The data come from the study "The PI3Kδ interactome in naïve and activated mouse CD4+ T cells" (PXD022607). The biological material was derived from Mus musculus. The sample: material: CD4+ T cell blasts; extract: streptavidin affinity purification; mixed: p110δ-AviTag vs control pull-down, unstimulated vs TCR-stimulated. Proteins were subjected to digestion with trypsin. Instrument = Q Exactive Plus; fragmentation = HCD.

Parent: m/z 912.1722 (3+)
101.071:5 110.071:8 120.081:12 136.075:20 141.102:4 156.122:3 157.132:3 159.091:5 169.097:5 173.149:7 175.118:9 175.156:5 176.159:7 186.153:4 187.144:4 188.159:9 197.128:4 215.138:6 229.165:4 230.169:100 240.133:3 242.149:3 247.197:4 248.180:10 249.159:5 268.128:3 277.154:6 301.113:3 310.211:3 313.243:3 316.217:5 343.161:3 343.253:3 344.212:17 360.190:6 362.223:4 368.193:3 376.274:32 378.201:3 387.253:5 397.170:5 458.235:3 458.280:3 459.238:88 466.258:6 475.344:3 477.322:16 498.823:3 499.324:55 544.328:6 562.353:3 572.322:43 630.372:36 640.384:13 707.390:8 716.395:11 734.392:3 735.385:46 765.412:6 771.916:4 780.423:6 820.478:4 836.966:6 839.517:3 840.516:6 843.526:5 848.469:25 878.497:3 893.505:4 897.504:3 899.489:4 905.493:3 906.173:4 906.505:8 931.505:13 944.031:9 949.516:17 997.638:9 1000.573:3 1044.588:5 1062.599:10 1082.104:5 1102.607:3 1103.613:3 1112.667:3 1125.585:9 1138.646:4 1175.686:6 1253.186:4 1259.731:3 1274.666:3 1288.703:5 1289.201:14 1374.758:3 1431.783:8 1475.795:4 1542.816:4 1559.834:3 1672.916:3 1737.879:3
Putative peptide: [+229.1629]-NDIYITLLQGDFDK[+229.1629]YTK[+229.1629]
Estimated confidence: 99%
Modifications: a TMT 6/10/11-plex tag on the N-terminus, a TMT 6/10/11-plex tag on K14 and a TMT 6/10/11-plex tag on K17
Chemical formula: C118[13C]12H203N24[15N]3O36
Explained intensity: 77%
Protein's organism: Mus musculus
Measured neutral mass: 2733.495 Da
Residues whose order the peaks leave open: none
Explained peaks: 101.07 (Q immonium); 120.08 (F immonium); 136.08 (Y immonium); 187.14 (internal IT-28); 197.13 (internal IT-18); 215.14 (internal IT); 230.17 (whole tag); 242.15 (internal LQ); 249.16 (internal IY-28); 277.15 (internal IY); 301.11 (internal QGD); 316.22 (a1); 344.21 (b1); 360.19 (internal YIT-18); 376.27 (y1); 378.20 (internal YIT); 459.24 (b2); 477.32 (y2); 499.32 (y4^2); 544.33 (a3); 572.32 (b3); 630.37 (y6^2); 640.38 (y3); 707.39 (y8-18^2); 716.40 (y8^2); 735.39 (b4); 771.92 (y9-17^2); 780.42 (y9^2); 820.48 (a5); 836.97 (y10^2); 848.47 (b5); 893.51 (y11^2); 906.17 (p-18^3); 906.51 (p-17^3); 931.51 (b6-18); 944.03 (y12^2); 949.52 (b6); 997.64 (y4); 1000.57 (y13^2); 1044.59 (b7-18); 1062.60 (b7); 1082.10 (y14^2); 1112.67 (y5); 1138.65 (y15^2); 1175.69 (b8); 1259.73 (y6); 1374.76 (y7); 1431.78 (y8); 1475.80 (b11); 1542.82 (y9-17); 1559.83 (y9); 1672.92 (y10); 1737.88 (b13)